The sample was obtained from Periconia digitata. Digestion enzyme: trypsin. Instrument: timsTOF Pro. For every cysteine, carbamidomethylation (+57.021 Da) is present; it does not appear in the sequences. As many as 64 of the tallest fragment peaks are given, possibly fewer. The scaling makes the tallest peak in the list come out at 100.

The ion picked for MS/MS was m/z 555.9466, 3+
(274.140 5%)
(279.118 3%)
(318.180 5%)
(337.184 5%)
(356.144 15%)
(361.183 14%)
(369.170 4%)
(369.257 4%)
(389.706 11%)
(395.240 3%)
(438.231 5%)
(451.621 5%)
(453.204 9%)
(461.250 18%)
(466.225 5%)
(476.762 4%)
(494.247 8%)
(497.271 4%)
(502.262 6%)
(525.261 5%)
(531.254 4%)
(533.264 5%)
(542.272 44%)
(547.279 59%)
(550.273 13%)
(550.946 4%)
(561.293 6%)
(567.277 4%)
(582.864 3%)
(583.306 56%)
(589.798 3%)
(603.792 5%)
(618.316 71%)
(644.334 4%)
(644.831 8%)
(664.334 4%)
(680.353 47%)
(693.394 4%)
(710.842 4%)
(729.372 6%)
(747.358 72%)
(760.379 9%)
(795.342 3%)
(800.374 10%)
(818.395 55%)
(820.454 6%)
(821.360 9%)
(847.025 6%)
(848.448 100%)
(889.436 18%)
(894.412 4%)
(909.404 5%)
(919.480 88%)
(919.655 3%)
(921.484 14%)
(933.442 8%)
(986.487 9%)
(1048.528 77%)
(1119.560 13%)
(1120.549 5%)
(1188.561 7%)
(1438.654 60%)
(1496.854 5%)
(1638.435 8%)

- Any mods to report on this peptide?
  No modifications to list.

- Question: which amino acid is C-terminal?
  R = arginine.

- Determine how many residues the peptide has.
  It contains 16 residues.

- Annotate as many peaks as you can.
  y3 +ADR (361.183), y5 +SV (547.279), y5²⁺ (274.140), y6 +A (618.316), y7 +E (747.358), y8 +A (818.395), y9 +A (889.436), y10 +P (986.487), y11²⁺ +P (542.272), y14 +PEE (1438.654), b5 (583.306), b6 +P (680.353), b8 +PA (848.448), b9 +A (919.480), b10 +E (1048.528), b11 +A (1119.560), b12²⁺ +S (603.792), y8-H2O (800.374), y11-H2O²⁺ (533.264), y14-H2O²⁺ (710.842), b7-NH3 (760.379), b12-H2O (1188.561), b13-H2O²⁺ (644.334), b13-NH3²⁺ (644.831), a8 (820.454), p-NH3³⁺ (550.273), internal PPAA (337.184), internal PEE (356.144), internal PPAAE (466.225)

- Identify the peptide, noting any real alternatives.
  1. KVPEEPPAAEASVADR | very strong, 99%

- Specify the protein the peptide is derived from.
  AMP-activated protein kinase glycogen-binding domain-containing protein (PDIGIT_LOCUS15635, A0A9W4USU9), residues 484 to 499.

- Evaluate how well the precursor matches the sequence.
  The error is -11.4 ppm relative to the theoretical m/z of 555.9529.

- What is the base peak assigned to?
  At m/z 848.448: b8, corresponding to the first 8 residues (KVPEEPPA), charge 1+.

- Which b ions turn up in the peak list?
  b5, b6, b8, b9, b10, b11 and b12.